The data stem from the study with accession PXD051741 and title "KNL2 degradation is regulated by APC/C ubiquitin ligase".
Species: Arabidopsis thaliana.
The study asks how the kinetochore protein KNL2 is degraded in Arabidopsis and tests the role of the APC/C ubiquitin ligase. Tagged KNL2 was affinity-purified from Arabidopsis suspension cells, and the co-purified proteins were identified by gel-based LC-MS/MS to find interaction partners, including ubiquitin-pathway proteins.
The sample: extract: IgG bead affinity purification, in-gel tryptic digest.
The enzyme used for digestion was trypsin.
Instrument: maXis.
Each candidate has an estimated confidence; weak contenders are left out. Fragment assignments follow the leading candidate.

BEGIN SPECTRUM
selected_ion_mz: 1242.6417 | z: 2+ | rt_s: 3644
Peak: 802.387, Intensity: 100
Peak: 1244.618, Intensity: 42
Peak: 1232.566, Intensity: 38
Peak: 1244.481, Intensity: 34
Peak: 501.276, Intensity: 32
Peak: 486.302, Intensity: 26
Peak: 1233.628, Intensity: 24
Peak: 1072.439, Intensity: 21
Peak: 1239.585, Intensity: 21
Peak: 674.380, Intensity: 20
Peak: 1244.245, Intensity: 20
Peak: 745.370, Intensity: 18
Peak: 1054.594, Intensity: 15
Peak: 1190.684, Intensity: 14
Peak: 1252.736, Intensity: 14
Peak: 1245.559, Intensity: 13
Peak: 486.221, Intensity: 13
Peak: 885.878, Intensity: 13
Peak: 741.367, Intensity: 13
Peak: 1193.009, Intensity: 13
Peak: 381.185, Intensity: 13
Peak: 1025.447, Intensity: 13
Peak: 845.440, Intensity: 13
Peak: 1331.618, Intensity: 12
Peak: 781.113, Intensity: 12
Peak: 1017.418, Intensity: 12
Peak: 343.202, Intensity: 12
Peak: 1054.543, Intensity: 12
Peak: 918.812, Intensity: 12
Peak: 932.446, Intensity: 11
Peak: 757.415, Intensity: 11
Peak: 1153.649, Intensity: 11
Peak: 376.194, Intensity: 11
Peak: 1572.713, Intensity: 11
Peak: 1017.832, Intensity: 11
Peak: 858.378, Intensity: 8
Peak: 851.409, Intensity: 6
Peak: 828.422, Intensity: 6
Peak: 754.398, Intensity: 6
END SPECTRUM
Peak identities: 501.276 is y4+ | 745.370 is y6+ +PM(+15.99) | 802.387 is y7+ +G | 1232.566 is y11+ | 1331.618 is y12+ +V | 828.422 is b8+ | 1054.594 is b10+ +LL | 1153.649 is b11+ +V | 1252.736 is b12+ +V | 1233.628 is p-H2O++
Best candidate: VLNMVDGVLLVVDSVEGPM(+15.99)PQTR
ID confidence: 90%
Lower-ranked matches: n/a
Error: -3.0 ppm
Matched intensity: 38%
Backbone bonds with an ion: 7 of 22
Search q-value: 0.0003
Neutral mass: 2483.269 Da
Residues the ladder does not order: V1-V8, D13-E16, P18-M19, P20-R23